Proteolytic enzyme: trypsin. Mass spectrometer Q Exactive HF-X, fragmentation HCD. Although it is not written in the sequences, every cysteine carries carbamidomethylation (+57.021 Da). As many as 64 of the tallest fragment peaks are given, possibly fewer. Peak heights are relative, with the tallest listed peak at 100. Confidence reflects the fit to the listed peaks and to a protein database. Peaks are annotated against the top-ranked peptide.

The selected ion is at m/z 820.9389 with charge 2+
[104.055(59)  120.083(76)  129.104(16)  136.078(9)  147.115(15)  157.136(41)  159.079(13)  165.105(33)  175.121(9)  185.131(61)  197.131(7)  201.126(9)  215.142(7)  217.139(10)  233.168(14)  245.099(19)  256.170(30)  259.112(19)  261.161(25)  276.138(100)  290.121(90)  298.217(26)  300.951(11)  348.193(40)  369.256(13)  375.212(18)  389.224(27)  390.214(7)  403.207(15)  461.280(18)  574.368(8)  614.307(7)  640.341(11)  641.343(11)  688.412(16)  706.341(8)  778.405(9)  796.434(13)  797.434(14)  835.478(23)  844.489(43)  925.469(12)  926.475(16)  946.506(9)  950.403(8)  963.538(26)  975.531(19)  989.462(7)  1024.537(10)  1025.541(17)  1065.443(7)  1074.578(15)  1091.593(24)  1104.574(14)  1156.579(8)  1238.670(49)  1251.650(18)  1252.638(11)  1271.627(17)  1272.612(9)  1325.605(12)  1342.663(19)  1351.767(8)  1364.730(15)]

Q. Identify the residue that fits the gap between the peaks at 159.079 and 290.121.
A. The gap equals 131.042 and corresponds to methionine (M), which has a residue mass of 131.040.

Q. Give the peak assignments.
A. 147.115 = y1, 261.161 = y2, 348.193 = y3, 461.280 = y4, 574.368 = y5, 688.412 = y6, 835.478 = y7, 963.538 = y8, 1091.593 = y9, 1238.670 = y10, 1351.767 = y11, 159.079 = b2, 290.121 = b3, 403.207 = b4, 129.104 = y1-H2O, 946.506 = y8-NH3, 1074.578 = y9-NH3, 375.212 = a4, 104.055 = M immonium, 120.083 = F immonium

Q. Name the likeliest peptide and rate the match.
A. TGMIFQQFNLLSNK [high]
Probably mixed in: FQLFEMPSETVLAK/2 at m/z 820.43, with 276.138 = b2, 389.224 = b3, 844.489 = y8, 975.531 = y9, 1104.574 = y10, 1251.650 = y11, 1364.730 = y12